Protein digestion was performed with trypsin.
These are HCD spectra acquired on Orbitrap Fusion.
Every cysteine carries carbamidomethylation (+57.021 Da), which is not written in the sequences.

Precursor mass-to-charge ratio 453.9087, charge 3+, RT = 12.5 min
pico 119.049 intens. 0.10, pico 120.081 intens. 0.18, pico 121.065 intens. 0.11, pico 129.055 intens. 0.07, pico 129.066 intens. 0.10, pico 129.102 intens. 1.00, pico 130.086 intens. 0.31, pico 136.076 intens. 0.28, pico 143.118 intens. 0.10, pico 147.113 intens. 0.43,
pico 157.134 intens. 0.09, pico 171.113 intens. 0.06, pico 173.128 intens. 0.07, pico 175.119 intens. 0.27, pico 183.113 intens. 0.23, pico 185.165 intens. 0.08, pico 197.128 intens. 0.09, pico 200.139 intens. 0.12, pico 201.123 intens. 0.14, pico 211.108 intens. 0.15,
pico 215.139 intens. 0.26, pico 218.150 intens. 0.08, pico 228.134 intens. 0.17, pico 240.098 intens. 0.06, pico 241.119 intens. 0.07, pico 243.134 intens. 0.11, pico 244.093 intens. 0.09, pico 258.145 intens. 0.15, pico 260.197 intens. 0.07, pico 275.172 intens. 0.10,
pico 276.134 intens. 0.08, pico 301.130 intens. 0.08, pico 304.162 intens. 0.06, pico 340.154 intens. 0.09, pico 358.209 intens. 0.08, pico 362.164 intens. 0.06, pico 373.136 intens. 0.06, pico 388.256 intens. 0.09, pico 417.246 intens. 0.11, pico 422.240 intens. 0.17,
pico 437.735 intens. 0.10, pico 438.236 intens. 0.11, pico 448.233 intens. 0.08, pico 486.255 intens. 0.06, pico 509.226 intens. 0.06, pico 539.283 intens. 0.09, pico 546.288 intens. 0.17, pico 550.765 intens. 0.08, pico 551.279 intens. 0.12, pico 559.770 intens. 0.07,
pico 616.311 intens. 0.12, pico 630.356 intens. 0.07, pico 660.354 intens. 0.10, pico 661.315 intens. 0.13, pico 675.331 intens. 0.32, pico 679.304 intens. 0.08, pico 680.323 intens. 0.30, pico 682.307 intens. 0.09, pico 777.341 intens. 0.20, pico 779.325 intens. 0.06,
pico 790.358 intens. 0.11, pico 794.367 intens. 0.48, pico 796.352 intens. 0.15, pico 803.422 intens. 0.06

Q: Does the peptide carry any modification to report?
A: Modifications to report: none.

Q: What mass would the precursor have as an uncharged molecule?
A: The m/z less the proton mass (1.00728), all multiplied by 3, is 1358.704 Da.

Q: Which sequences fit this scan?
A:
  KLEDAKEELER 0.99

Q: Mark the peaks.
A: 175.119 y(1), 304.162 y(2), 417.246 y(3), 437.735 y(7)(2+), 438.236 y(7)(2+) isotope, 448.233 precursor-17(3+), 486.255 b(4), 539.283 b(5)-18, 546.288 y(4), 550.765 y(9)-18(2+), 559.770 y(9)(2+), 616.311 y(10)(2+), 675.331 y(5), 803.422 y(6)

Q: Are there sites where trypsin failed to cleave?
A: The enzyme failed to cut after K1 and K6, giving a count of 2.

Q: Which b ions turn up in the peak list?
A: b4.